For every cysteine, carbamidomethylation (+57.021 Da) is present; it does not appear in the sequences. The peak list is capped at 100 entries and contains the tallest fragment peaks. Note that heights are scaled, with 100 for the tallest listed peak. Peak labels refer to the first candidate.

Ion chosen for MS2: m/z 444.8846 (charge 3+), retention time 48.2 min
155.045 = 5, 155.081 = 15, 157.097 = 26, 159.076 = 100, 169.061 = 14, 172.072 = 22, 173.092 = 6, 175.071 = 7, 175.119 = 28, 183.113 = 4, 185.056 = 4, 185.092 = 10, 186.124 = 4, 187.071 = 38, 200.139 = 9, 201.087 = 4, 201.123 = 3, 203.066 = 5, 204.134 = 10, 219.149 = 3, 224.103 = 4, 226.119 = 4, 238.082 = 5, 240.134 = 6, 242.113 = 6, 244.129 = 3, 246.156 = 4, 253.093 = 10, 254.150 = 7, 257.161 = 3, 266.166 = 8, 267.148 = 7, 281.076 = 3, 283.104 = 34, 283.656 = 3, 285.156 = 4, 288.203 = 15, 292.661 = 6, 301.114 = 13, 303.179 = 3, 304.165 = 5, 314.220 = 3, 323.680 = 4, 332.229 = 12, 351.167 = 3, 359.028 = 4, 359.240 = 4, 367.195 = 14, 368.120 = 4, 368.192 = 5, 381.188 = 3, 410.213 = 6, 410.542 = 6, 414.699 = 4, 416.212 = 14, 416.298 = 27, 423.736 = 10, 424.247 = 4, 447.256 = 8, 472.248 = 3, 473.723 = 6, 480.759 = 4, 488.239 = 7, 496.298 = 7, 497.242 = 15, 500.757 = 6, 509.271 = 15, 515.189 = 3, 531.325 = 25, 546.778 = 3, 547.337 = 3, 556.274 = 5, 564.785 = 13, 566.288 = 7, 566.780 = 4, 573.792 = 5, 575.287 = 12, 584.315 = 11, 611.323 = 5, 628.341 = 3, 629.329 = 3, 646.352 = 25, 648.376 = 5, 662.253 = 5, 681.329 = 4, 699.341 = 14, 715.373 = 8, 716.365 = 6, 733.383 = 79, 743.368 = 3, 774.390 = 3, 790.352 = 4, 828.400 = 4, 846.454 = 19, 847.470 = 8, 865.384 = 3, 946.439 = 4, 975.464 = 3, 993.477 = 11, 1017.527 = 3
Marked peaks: 175.119 -> y1+, 288.203 -> y2+, 416.298 -> y3+, 531.325 -> y4+, 266.166 -> y4++, 646.352 -> y5+, 323.680 -> y5++, 733.383 -> y6+, 367.195 -> y6++, 423.736 -> y7++, 480.759 -> y8++, 1017.527 -> y9+, 509.271 -> y9++, 573.792 -> y10++, 187.071 -> b2+, 200.139 -> y3-NH3++, 257.161 -> y4-H2O++, 628.341 -> y5-H2O+, 629.329 -> y5-NH3+, 715.373 -> y6-H2O+, 472.248 -> y8-NH3++, 500.757 -> y9-NH3++, 564.785 -> y10-H2O++, 169.061 -> b2-H2O+, 159.076 -> a2+, 172.072 -> internal GN, 173.092 -> internal AE-CO, 175.071 -> internal SD-CO, 183.113 -> internal LS-H2O, 185.056 -> internal SD-H2O, 201.087 -> internal AE, 201.123 -> internal LS, 203.066 -> internal SD, 244.129 -> internal DK, 283.104 -> internal EGN-H2O, 285.156 -> internal GNL, 301.114 -> internal EGN
Rank 1: DAEGNLSDDKLR, near certain
Modified residues: none; Molecular formula: C53H89N17O23; Backbone bonds with an ion: 10 of 11; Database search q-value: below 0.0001; Neutral mass: 1331.632 Da
Probable co-eluting peptide: SPGVFFDHDKGK, 3+, precursor 445.22. Ions: 185.092 -> b2+, 204.134 -> y2+, 242.113 -> b3+, 332.229 -> y3+, 447.256 -> y4+, 584.315 -> y5+, 699.341 -> y6+, 993.477 -> y8+

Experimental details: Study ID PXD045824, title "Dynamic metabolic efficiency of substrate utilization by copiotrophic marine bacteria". Species listed for the study: Alteromonas macleodii and Ruegeria pomeroyi DSS-3. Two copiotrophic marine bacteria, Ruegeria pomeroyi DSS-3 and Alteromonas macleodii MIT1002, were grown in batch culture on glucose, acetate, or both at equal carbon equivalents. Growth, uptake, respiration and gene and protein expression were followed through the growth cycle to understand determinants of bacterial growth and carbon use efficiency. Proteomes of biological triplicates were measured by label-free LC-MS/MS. Sample conditions: strain: DSS-3; material: cells; medium: glucose + acetate. Proteins were subjected to digestion with trypsin. Instrument of acquisition: Orbitrap Fusion.